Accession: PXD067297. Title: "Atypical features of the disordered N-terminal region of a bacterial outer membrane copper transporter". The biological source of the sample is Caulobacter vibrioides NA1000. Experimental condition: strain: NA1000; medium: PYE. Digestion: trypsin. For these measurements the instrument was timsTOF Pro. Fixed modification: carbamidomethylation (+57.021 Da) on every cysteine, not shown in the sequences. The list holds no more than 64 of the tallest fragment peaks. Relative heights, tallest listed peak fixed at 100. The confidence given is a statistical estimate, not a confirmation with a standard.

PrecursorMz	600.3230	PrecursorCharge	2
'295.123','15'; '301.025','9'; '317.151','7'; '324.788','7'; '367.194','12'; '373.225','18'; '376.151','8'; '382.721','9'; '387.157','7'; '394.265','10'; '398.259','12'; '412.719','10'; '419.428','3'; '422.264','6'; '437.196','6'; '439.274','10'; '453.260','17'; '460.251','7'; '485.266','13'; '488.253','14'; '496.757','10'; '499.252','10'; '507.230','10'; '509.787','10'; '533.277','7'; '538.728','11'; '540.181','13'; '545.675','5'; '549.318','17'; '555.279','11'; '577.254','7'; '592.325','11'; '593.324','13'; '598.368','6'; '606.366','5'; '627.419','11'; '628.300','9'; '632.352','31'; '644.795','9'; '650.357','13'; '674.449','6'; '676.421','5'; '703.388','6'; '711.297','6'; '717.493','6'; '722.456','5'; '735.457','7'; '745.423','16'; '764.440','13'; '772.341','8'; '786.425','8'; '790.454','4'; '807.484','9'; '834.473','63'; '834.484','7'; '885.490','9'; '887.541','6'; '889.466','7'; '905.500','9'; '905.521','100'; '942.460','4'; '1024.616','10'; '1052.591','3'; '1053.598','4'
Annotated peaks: 905.521: b9+ | 632.352: b6-H2O+ | 373.225: b7-H2O++ | 453.260: b9++ | 549.318: b5+ | 745.423: b7-H2O+ | 650.357: b6+ | 834.484: b8+ | 437.196: y4+ | 1053.598: b10+ isotope | 1052.591: b10+
Hits:
1) HAVLQTLAAFE (prob. 0.99)
Chemical formula: C55H86N14O16; Intensity explained: 31%; Cleavages seen: 6 of 10; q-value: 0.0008; Source protein: Serine-pyruvate aminotransferase (CCNA_02687, A0A0H3CB84); Location: 392-402; Measured neutral mass: 1198.631 Da; Specificity: one end was not made by the enzyme; Residues whose order the peaks leave open: H1-Q5